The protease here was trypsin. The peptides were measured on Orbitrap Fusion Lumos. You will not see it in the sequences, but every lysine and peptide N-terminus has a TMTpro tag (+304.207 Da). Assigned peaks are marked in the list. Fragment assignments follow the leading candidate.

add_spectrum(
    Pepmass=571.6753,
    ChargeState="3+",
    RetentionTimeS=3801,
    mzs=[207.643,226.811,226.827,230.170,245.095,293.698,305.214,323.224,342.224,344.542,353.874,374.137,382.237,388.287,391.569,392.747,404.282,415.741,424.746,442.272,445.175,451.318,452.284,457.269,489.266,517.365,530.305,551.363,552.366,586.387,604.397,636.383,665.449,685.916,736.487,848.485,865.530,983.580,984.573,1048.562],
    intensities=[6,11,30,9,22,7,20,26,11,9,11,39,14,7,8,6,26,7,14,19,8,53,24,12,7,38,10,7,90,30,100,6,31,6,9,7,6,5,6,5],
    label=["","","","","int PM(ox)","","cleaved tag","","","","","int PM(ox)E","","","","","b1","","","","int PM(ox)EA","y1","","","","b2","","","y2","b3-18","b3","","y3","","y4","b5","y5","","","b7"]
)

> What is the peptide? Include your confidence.
VISPM(ox)EAITK, probability 0.99

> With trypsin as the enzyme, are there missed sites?
The peptide contains none.

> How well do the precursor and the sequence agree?
A theoretical m/z of 571.6753 puts the error at +0.1 ppm.